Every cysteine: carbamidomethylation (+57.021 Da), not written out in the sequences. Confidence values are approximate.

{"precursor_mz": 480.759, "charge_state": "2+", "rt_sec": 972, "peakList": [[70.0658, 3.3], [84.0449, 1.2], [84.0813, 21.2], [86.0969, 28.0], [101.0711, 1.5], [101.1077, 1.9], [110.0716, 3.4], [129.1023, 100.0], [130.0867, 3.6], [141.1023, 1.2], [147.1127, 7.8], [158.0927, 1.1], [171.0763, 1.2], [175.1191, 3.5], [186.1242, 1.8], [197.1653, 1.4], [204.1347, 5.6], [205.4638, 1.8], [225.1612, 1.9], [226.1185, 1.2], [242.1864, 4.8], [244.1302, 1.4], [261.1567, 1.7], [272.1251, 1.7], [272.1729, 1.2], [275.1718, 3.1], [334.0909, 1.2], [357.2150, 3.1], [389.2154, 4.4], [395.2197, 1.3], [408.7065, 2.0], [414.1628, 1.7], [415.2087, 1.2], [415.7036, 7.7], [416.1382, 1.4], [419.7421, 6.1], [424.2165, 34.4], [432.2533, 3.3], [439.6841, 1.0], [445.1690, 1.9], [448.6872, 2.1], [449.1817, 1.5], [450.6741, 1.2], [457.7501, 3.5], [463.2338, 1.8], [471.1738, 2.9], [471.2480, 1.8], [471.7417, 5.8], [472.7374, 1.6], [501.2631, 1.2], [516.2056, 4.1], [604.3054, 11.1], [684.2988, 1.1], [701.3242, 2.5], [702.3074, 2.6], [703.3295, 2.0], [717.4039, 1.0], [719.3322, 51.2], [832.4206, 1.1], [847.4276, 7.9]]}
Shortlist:
* IKDSQNAGK [99%]
Matched intensity: 81% | Bond coverage: 7 of 8 | From protein: DNA-directed RNA polymerase III subunit RPC6 (POLR3F, Q9H1D9) | Species: Homo sapiens
Identified fragments:
* 147.1127 = y1
* 204.1347 = y2
* 275.1718 = y3
* 389.2154 = y4
* 604.3054 = y6
* 719.3322 = y7
* 847.4276 = y8
* 424.2165 = y8^2
* 242.1864 = b2
* 357.2150 = b3
* 129.1023 = y1-H2O
* 130.0867 = y1-NH3
* 186.1242 = y2-H2O
* 701.3242 = y7-H2O
* 702.3074 = y7-NH3
* 415.2087 = y8-H2O^2
* 415.7036 = y8-NH3^2
* 225.1612 = b2-NH3
* 244.1302 = internal KD
* 445.1690 = internal DSQN
* 84.0449 = imm. Q-NH3
* 84.0813 = imm. K-NH3
* 86.0969 = imm. L/I
* 101.0711 = imm. Q
* 101.1077 = imm. K

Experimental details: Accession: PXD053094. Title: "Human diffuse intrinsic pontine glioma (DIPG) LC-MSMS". This sample is of Homo sapiens origin. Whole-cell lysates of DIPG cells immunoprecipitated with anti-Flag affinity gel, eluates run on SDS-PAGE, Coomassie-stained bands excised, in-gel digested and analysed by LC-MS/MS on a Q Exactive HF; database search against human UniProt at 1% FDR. Sample conditions: material: anti-Flag immunoprecipitate from whole-cell lysate; extract: Flag affinity pull-down, SDS-PAGE gel bands. enzyme=trypsin. The spectra come from Q Exactive HF, and fragmentation was by HCD.